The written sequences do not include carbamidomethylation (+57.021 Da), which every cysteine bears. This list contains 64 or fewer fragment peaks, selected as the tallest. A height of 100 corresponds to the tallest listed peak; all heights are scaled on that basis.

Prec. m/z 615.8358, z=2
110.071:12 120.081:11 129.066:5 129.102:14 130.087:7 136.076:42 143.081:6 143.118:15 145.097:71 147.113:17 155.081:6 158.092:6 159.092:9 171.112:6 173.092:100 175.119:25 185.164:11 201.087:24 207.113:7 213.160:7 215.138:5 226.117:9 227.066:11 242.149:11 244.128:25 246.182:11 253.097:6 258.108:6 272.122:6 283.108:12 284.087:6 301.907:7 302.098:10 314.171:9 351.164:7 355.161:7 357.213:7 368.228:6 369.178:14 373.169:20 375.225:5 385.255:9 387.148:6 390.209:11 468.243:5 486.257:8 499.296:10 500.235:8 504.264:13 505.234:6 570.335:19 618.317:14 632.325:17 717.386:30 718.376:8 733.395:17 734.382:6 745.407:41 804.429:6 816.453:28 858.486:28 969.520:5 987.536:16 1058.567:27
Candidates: {"TAAEIIQEEVK": "almost certain"}
Modified residues: none | Molecular formula: C53H91N13O20 | Monoisotopic mass: 1229.6503 Da | Matched intensity: 57% | Bond coverage: 9 of 10 | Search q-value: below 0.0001 | Neutral mass: 1229.657 Da | Residues whose order the peaks leave open: T1-A2
Annotated peaks:
m/z 129.102: y1-H2O
m/z 130.087: y1-NH3
m/z 143.081: int AA
m/z 145.097: a2
m/z 147.113: y1
m/z 155.081: b2-H2O
m/z 173.092: b2
m/z 201.087: int AE
m/z 226.117: b3-H2O
m/z 242.149: int IQ
m/z 244.128: b3
m/z 246.182: y2
m/z 258.108: int QE
m/z 272.122: int AAE
m/z 314.171: int AEI
m/z 355.161: b4-H2O
m/z 357.213: y3-H2O
m/z 373.169: b4
m/z 375.225: y3
m/z 387.148: int QEE
m/z 468.243: b5-H2O
m/z 486.257: b5
m/z 500.235: int IQEE
m/z 504.264: y4
m/z 632.325: y5
m/z 745.407: y6
m/z 858.486: y7
m/z 969.520: y8-H2O
m/z 987.536: y8
m/z 1058.567: y9

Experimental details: Digest: trypsin. Mass spectrometer: Q Exactive. Fragmentation method: HCD.